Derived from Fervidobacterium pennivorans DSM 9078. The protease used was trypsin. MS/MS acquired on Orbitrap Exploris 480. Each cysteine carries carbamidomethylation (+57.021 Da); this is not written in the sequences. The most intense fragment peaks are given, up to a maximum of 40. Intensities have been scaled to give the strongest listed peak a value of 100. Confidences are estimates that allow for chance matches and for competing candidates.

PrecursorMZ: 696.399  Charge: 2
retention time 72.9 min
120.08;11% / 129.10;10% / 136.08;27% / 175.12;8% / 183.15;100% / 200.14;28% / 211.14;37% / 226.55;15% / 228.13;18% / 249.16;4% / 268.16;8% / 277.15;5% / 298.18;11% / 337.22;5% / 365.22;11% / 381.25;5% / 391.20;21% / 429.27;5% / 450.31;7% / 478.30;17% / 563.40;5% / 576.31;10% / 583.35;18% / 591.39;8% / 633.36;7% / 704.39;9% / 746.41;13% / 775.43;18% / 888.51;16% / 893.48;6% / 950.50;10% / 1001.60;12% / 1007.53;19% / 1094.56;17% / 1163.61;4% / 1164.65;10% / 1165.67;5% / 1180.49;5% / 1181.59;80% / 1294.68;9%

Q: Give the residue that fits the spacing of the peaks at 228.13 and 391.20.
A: Spacing 163.07 -> tyrosine (Y), residue mass 163.06.

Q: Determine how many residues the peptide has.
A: 13 residues in total.

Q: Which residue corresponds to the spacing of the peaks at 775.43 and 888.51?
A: The two peaks differ by 113.08; this matches leucine or isoleucine (L/I), residue mass 113.08.

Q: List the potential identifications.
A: NLYLLAASQVATK
Match confidence: confident

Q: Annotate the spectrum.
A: 200.14 -> a2+, 136.08 -> imm(Y), 391.20 -> b3+, 228.13 -> b2+, 775.43 -> y8+, 888.51 -> y9+, 1001.60 -> y10+, 129.10 -> y1-H2O+, 1164.65 -> y11+, 704.39 -> y7+, 633.36 -> y6+

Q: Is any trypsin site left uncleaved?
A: Zero missed sites.

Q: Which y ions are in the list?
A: y6, y7, y8, y9, y10 and y11.

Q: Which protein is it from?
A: Septum site-determining protein MinD (Ferpe_2036, H9UEZ0), residues 84 to 96.

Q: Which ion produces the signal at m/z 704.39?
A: Assignment for m/z 704.39: y7+, i.e. the last 7 residues (ASQVATK), charge 1+.